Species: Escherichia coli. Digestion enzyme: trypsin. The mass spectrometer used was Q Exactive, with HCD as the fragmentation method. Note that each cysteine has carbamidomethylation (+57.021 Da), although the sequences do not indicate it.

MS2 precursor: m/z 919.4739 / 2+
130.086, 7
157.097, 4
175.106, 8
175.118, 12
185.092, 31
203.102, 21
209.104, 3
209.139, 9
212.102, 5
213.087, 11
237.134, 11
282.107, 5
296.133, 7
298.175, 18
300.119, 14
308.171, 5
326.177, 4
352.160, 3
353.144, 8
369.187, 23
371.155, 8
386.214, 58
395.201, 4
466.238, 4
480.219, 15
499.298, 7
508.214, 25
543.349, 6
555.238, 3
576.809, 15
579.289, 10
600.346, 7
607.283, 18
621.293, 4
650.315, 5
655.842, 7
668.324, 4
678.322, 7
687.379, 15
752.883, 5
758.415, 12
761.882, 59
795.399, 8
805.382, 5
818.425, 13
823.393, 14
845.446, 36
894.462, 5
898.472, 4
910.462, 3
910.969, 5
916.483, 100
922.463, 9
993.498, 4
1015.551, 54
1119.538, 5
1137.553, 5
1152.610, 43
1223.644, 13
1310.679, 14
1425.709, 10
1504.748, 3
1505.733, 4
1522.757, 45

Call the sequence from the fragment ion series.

Precursor (2+) at m/z 919.4739: neutral mass 1836.933 Da.

Reading the y ions from the C-terminus, with water plus a proton (19.018) as the start:
y1 175.118: +156.100 = R
y3 386.214: +211.096 = a mass that would fit N + P
y4 499.298: +113.084 = L/I
y5 600.346: +101.048 = T
y6 687.379: +87.033 = S
y7 758.415: +71.036 = A
y8 845.446: +87.031 = S
y9 916.483: +71.037 = A
y10 1015.551: +99.068 = V
y11 1152.610: +137.059 = H
y12 1223.644: +71.034 = A
y13 1310.679: +87.035 = S
y14 1425.709: +115.030 = D
y15 1522.757: +97.048 = P
Last y -> MH+ (whole peptide): 315.18 = a gap (residues unknown)

b ladder as read from the N-terminus, with a proton (1.007) as the base:
b2 203.102: +202.095 = a mass that would fit A + M, or T + T
b ion 823.393: +620.291 = a gap (residues unknown)
b ion 922.463: +99.070 = V
b ion 993.498: +71.035 = A

Given the precursor mass, the b ion at 203.102 and the y ion at 1522.757 break bonds that are 113.09 apart: L/I

So far the sequence reads <gap 202.095>LPDSAHVASASTL<gap 211.096>R, with masses in place of the unread parts. L stands for leucine or isoleucine, which have the same mass.

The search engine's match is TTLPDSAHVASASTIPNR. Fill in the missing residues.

202.095 Da is TT, whose residues add up to 202.095.
211.096 Da is PN, whose residues add up to 211.096.
Whole peptide: calculated 1836.933 Da, measured 1836.933.

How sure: 0.99
Marked peaks: 916.48 y9; 761.88 y15^2+; 386.21 y3; 1015.55 y10; 1522.76 y15; 1152.61 y11; 845.45 y8; 185.09 b2-H2O; 508.21 int. PDSAH; 369.19 y3-NH3; 203.10 b2; 607.28 int. PDSAHV; 298.18 b3-H2O; 687.38 y6; 576.81 y11^2+; 1310.68 y13; 300.12 int. PDS; 823.39 b8; 818.43 y16^2+; 1223.64 y12; 758.42 y7; 175.12 y1; 213.09 int. PD; 237.13 int. HV; 1425.71 y14; 209.14 int. HV-CO; 922.46 b9; 371.16 int. PDSA; 175.11 a2; 795.40 a8; 655.84 y13^2+; 600.35 y5; 499.30 y4; 296.13 int. SAH; 308.17 int. AHV; 212.10 int. PN; 282.11 int. PDS-H2O; 894.46 a9; 910.97 prec-H2O^2+ isotope; 805.38 b8-H2O; 752.88 y15-H2O^2+; 668.32 b7-H2O; 395.20 int. SAHV; 1505.73 y15-NH3; 898.47 y9-H2O; 993.50 b10; 209.10 int. AH; 910.46 prec-H2O^2+; 1504.75 y15-H2O